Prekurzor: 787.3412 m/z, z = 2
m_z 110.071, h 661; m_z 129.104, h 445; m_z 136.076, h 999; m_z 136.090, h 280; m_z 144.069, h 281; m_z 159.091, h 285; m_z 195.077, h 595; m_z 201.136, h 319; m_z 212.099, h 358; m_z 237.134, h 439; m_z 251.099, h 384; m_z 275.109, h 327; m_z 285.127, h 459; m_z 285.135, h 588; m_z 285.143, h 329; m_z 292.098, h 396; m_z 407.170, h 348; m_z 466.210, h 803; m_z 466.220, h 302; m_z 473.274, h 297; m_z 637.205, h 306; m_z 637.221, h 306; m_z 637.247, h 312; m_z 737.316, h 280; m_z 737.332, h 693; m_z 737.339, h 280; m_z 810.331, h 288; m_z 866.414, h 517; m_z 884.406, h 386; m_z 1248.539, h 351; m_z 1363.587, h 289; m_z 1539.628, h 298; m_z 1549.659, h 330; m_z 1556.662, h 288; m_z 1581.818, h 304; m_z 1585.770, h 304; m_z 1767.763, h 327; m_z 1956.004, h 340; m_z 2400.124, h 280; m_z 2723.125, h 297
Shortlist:
1. NPNSNYFGDVHFY: 90%
Modifications: none | Molecular formula: C73H92N18O22 | Mass error: +2.9 ppm | Intensity explained: 31% | Protein match: Beta-mannosidase (MANBA, O00462) | Taxon: Homo sapiens | Measured neutral mass: 1572.668 Da
Annotation: 466.210 y3, 737.332 y6, 884.406 y7, 1248.539 y10, 212.099 b2, 195.077 b2-NH3, 110.071 Imm-H, 136.076 Imm-Y

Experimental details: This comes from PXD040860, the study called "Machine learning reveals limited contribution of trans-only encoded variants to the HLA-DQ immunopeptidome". The biological material was derived from Homo sapiens. Sample details: run type: fraction series; strain: IHW09004; material: HLA-homozygous B lymphoblastoid cells; medium: RPMI with 15% fetal bovine serum and sodium pyruvate; extract: HLA-DQ-bound peptides (SPVL3 antibody affinity eluate); fraction: RP-HPLC fraction 23. The spectra come from peptides that were not subjected to protease digestion. The peptides were measured on TripleTOF 5600.